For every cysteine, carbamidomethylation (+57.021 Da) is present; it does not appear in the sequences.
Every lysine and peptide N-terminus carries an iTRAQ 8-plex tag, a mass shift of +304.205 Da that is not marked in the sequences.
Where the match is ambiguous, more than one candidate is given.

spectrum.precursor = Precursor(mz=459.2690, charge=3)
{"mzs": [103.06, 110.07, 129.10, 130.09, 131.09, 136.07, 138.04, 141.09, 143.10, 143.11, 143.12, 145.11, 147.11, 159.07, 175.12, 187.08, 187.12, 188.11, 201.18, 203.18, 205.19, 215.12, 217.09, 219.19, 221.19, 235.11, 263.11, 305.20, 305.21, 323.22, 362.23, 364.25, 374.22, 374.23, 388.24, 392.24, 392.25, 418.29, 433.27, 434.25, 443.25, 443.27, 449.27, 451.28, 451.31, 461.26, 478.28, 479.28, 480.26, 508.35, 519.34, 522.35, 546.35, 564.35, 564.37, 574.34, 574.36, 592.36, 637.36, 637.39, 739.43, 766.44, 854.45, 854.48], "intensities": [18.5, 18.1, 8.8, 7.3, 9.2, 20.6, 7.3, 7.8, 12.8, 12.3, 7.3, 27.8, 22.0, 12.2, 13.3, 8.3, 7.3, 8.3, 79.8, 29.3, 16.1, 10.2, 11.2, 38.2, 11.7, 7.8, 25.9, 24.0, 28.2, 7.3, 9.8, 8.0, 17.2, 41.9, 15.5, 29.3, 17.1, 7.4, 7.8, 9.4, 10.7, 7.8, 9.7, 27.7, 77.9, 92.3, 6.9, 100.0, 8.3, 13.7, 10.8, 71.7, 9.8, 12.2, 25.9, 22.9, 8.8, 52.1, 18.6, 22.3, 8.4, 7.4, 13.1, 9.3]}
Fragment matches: 451.31 = y1 +K; 522.35 = y2 +A; 637.39 = y3 +D; 449.27 = y5++ +LF; 392.24 = b1 +S; 479.28 = b2 +S; 592.36 = b3 +L; 739.43 = b4 +F; 854.45 = b5 +D; 766.44 = y4-H2O; 461.26 = b2-H2O; 574.36 = b3-H2O; 364.25 = a1; 451.28 = a2; 564.37 = a3; 305.21 = intact tag
Match: SSLFDAK
How sure: 50%
Lower-ranked matches: SSIFDAK (50%)
Leucine and isoleucine cannot be told apart here.
Measured neutral mass: 1374.785 Da

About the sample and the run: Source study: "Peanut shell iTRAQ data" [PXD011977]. The sample originates from Arachis hypogaea. Sample conditions: run type: fraction series; material: shell; extract: high-pH reversed-phase peptide fraction; itraq channels: mixed treatment conditions. Digestion: trypsin. The spectra were recorded on TripleTOF 5600.